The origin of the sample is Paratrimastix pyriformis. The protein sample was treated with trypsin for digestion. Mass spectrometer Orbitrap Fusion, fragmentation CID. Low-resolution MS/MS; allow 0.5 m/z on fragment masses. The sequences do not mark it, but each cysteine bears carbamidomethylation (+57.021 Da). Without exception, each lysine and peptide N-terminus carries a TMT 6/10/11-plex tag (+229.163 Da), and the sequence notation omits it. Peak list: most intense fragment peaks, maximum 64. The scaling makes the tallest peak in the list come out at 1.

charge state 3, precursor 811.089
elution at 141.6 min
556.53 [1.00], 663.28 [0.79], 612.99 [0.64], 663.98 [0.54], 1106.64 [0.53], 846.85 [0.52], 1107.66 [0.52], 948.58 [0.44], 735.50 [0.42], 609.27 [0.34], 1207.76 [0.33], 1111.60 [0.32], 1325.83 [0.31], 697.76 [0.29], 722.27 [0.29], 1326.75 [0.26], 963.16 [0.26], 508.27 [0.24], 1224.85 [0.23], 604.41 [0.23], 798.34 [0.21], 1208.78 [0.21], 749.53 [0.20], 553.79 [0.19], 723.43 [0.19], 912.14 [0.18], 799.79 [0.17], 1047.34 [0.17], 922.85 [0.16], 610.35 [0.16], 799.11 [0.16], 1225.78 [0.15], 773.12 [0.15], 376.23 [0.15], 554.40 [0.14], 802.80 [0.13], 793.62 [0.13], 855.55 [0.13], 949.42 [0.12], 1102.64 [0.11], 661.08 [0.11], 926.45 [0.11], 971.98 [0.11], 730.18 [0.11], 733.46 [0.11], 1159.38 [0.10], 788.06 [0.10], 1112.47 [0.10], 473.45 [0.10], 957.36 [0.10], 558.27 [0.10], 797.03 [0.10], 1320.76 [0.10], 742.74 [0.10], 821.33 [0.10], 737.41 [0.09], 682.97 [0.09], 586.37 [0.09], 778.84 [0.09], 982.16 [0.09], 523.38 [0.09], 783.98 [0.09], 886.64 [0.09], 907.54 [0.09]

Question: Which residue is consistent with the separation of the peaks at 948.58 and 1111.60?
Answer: The residue mass of tyrosine (Y) is 163.06, which matches the gap of 163.02.

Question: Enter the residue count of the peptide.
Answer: A total of 18 residues.

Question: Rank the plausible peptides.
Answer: NELYAQYITPSTVLTWM[Oxidation]R (confident, 99%)

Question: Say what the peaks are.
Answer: 556.53: b7++, 663.28: b9++, 612.99: b8++, 1106.64: y9, 846.85: b13-H2O++, 948.58: b6, 609.27: y4, 1207.76: y10, 1111.60: b7, 1325.83: b9, 722.27: y5, 1326.75: b9 iso1, 508.27: y3, 1224.85: b8, 604.41: y10++, 1208.78: y10 iso1, 749.53: b4, 553.79: y9++, 912.14: b14++, 610.35: y4 iso1, 1225.78: b8 iso1, 855.55: b13++, 949.42: b6 iso1, 661.08: y11++, 1112.47: b7 iso1, 473.45: b2, 1320.76: y11, 742.74: y12++, 821.33: y6, 586.37: b3

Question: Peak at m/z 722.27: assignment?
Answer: The ion y5 gives the peak at m/z 722.27; it corresponds to the last 5 residues (LTWMR), charge 1+.